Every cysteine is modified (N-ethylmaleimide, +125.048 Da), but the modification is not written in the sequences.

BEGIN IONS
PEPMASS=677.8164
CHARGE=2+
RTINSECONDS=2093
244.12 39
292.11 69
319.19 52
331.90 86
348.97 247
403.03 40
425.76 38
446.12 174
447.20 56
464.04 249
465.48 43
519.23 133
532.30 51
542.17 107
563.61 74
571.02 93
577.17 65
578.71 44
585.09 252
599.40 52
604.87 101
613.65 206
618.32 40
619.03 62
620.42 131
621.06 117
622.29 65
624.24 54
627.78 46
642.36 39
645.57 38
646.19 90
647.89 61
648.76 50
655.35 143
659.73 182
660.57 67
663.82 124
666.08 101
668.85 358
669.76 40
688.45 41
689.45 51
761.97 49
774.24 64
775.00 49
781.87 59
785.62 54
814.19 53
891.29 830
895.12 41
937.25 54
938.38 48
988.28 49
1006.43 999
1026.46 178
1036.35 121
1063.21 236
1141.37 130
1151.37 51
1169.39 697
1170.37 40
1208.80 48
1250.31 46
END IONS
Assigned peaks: [(519.23, "y5"), (666.08, "y6 +F"), (891.29, "y8 +PQ"), (1006.43, "y9 +D"), (1169.39, "y10 +Y"), (585.09, "y10(2+)"), (348.97, "b3 +NAY"), (464.04, "b4 +D"), (937.25, "b8"), (1036.35, "b9 +V"), (988.28, "y9-H2O"), (331.90, "b3-NH3"), (446.12, "b4-H2O or y8(2+)"), (668.85, "p-H2O(2+)"), (1170.37, "y10+i")]
Proposed peptides:
1) NAYDPQFTVDGK (0.99)
Calculated mass: 1353.6201 Da
Share of listed intensity explained: 54%
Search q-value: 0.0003
Order not shown by the fragments: N1-A2, P5-Q6, D10-K12

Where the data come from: Protein digestion was performed with trypsin. MS/MS on Orbitrap Fusion Lumos, fragmentation by CID. The fragment scans are low resolution (about ±0.5 m/z).